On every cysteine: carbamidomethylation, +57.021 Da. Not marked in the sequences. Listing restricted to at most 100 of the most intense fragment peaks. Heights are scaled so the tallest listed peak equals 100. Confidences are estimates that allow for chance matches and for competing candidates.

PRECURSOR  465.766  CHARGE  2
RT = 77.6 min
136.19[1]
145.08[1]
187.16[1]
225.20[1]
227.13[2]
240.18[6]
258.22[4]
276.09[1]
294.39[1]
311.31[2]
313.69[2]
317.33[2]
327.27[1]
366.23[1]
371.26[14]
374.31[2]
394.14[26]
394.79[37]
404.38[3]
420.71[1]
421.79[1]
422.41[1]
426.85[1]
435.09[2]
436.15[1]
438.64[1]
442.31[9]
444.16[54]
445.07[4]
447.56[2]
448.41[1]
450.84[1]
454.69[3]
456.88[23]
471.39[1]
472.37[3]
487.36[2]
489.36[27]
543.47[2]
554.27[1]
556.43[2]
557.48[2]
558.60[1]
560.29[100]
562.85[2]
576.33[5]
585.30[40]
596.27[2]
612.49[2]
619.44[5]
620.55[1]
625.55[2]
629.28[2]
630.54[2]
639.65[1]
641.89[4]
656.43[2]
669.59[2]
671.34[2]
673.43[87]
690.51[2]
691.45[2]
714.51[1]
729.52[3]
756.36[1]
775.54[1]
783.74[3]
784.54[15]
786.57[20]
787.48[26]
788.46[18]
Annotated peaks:
b2-H2O+	240.18
b2+	258.22
y3+	317.33
b3+	371.26
y8++	394.14
b4+	442.31
prec-H2O++	456.88
y5-NH3+	472.37
y5+	489.36
b5+	557.48
y6+	560.29
b6-H2O+	596.27
y7-NH3+	656.43
b7+	671.34
y7+	673.43
b8+	784.54
y8+	786.57
Possible identities: {"[+43.0058]-TIIADGGIK": "90%"}
Mods: carbamylation on the N-terminus | Formula: C40H71N11O14 | Calculated monoisotopic mass: 929.5182 Da | Matched intensity: 56% | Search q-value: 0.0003 | Protein's organism: Bacillus subtilis | Measured neutral mass: 929.517 Da | Order not fixed by the main ion series: none

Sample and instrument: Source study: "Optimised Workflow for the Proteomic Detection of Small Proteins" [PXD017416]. Biological source: Bacillus subtilis subsp. subtilis str. 168. The sample: strain: 168 trp+; material: cells; extract: Lys-C digest; method: LTQ Orbitrap Elite, CID. MS/MS fragmentation: CID. Expect fragment mass errors of up to 0.5 m/z.